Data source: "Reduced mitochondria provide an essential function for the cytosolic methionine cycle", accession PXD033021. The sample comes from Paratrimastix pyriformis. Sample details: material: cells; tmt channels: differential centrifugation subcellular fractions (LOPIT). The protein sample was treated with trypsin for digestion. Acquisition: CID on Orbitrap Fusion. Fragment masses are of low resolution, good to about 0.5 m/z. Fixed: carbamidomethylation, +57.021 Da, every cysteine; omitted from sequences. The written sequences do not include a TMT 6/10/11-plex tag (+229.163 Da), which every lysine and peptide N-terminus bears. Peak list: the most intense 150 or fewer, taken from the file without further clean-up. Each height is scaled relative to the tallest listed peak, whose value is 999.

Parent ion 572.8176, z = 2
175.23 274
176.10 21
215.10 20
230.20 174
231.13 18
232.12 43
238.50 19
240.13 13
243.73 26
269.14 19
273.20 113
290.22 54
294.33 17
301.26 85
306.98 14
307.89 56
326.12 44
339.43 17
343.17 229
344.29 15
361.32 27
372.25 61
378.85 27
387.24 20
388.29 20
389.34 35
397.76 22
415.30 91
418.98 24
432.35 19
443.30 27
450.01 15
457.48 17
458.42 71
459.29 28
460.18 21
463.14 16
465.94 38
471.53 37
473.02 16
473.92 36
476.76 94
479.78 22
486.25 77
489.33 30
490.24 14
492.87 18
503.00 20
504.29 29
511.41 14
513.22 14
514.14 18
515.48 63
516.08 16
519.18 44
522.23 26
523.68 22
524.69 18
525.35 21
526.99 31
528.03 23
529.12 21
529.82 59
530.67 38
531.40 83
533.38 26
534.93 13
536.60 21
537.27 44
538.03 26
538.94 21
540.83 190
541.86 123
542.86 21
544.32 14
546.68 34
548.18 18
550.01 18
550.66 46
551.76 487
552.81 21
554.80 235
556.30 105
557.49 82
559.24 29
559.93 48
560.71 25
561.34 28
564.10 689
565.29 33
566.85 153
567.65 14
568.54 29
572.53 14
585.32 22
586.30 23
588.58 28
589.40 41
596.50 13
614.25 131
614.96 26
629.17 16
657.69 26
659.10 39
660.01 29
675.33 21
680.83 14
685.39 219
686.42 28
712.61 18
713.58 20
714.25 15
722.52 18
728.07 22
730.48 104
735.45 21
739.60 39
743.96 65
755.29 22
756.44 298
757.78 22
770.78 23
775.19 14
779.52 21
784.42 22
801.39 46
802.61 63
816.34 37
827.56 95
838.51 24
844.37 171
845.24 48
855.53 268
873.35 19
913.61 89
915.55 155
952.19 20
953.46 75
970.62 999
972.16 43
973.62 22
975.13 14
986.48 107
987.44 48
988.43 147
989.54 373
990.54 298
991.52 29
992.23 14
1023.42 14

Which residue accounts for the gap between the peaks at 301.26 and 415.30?
The spacing of 114.04 matches asparagine (N), whose residue mass is 114.04.

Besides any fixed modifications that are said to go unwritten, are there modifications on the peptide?
No modification to report.

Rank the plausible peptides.
ANAQAAVDR
Probability correct: 99%
Alternatives: none found

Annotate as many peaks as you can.
175.23 [y1], 273.20 [a1 or y2-NH3], 290.22 [y2], 301.26 [b1], 387.24 [a2], 389.34 [y3], 415.30 [b2], 458.42 [a3], 486.25 [b3], 531.40 [y5], 564.10 [precursor-H2O^2+], 614.25 [b4], 685.39 [b5], 686.42 [b5 M+1], 730.48 [y7], 756.44 [b6], 827.56 [a7 or y8-NH3], 838.51 [b7-NH3], 844.37 [y8], 845.24 [y8 M+1], 855.53 [b7], 970.62 [b8]